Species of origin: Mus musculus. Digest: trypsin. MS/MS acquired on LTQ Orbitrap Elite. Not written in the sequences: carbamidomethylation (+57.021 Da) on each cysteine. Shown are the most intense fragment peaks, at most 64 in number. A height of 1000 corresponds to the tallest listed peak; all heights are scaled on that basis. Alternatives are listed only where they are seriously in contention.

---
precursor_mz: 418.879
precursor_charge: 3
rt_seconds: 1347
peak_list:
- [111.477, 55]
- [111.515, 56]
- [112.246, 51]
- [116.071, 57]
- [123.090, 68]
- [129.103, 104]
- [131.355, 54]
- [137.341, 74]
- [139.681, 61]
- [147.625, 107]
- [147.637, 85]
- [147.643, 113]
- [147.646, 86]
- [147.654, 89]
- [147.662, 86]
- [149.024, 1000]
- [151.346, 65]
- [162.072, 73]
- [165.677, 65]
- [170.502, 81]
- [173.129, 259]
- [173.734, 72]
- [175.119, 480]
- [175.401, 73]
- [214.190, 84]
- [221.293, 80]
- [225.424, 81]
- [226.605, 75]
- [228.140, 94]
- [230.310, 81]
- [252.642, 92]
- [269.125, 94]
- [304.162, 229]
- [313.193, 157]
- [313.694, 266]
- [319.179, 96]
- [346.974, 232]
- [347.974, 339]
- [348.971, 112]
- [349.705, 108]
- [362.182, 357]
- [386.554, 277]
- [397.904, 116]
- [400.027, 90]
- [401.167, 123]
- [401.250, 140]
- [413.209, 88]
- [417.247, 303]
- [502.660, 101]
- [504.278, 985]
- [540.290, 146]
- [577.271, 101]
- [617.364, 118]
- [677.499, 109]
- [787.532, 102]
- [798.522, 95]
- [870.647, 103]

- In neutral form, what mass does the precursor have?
  With 1.00728 as the proton mass, (m/z − 1.00728) × 3 = 1253.615 Da.

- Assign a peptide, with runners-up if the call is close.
  1. KRS(ph)EGLSLER 99%

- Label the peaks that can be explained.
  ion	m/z
y1	175.12
b3++	226.61
y4++	252.64
y2	304.16
y3	417.25
y4	504.28
b5-H3PO4	540.29
y5	617.36

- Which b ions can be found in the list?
  b3.

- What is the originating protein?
  Hepatoma-derived growth factor-related protein 2 (Hdgfl2, Q3UMU9), residues 448 to 457.